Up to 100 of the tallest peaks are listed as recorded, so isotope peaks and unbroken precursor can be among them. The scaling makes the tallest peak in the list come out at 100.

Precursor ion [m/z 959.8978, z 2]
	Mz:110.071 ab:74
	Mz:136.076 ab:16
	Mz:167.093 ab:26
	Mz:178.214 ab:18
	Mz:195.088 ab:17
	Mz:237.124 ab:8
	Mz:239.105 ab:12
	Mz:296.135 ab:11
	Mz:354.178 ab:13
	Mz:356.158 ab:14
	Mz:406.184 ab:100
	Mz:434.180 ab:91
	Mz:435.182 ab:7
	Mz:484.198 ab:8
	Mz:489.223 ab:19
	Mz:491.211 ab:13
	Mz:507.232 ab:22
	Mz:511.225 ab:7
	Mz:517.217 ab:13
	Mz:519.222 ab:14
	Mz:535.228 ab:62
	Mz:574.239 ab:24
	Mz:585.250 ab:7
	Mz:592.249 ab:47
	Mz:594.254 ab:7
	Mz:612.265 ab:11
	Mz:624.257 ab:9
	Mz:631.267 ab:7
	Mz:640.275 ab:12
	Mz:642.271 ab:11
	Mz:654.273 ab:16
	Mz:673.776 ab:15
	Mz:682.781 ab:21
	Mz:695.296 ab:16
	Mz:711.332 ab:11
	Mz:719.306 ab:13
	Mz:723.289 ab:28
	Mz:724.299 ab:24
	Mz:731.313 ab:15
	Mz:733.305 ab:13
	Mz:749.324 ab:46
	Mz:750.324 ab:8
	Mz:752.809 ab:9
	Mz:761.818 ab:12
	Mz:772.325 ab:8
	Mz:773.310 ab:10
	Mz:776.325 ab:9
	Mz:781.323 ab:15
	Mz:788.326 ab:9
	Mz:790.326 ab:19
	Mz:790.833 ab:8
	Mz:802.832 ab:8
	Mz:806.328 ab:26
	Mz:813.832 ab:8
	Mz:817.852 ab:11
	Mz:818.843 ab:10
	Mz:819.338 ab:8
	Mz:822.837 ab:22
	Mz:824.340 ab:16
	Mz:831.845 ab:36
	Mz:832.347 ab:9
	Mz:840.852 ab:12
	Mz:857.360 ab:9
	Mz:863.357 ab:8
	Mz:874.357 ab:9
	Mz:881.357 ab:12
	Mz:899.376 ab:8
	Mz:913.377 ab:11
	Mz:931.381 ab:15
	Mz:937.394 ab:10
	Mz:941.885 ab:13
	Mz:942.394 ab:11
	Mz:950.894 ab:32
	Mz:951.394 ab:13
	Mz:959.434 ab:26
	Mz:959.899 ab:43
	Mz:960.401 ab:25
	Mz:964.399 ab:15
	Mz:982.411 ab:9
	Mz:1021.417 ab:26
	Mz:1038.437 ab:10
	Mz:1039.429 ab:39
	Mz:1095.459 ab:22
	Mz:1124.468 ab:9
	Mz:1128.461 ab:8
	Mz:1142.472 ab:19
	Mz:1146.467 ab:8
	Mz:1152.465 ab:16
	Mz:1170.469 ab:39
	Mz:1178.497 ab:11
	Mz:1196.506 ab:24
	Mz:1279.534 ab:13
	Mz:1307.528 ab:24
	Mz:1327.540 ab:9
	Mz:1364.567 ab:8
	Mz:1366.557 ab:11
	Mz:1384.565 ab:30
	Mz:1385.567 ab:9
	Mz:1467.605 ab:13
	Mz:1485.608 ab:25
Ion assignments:
406.184	a4
434.180	b4
110.071	immonium H
535.228	b5
592.249	b6
749.324	y8
959.899	prec^2
1170.469	b12
1039.429	b11
831.845	b18-H2O^2
950.894	prec-H2O^2
1384.565	y15
723.289	b7
1021.417	b11-H2O
167.093	internal GH-CO
806.328	b8-H2O
960.401	prec^2+i
1485.608	y16
1307.528	b13
724.299	b7+i
1196.506	y13
574.239	b6-H2O
507.232	a5
1095.459	y12
682.781	b14^2
1142.472	a12
790.326	b17^2
195.088	internal GH
136.076	immonium Y
654.273	b13^2
1152.465	b12-H2O
695.296	a7
824.340	b8
673.776	b14-H2O^2
964.399	b10-H2O
731.313	y8-H2O
781.323	b17-H2O^2
951.394	prec-H2O^2+i
733.305	b15^2
517.217	b5-H2O
1279.534	a13
1467.605	y16-H2O
881.357	b9
840.852	b18^2
761.818	b16^2
239.105	y2
296.135	internal GHT
1366.557	y15-H2O
1178.497	y13-H2O
913.377	b19-H2O^2
612.265	y7
1038.437	y11
937.394	y10
752.809	b16-H2O^2
982.411	b10
832.347	b18-H2O^2+i
1385.567	y15+i
1327.540	y14
863.357	b9-H2O
750.324	y8+i
790.833	b17^2+i
1364.567	b14
802.832	y17-H2O^2
435.182	b4+i
594.254	y7-H2O
Proposed peptides:
  [Gln->pyro-Glu]-QQGHTGMTGTGMHGTGGTYG | 0.99
Calculated monoisotopic mass: 1917.7734 Da | Error: +4.0 ppm | Explained intensity: 78% | Cleavages seen: 15 of 19 | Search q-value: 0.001 | Neutral mass: 1917.781 Da

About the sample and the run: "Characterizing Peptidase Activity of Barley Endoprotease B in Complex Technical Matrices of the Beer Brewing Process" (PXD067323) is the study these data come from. The study covers Hordeum vulgare subsp. vulgare and Komagataella phaffii. The peptides were measured without protease digestion. MS2 spectra: HCD, acquired on Orbitrap Fusion Lumos.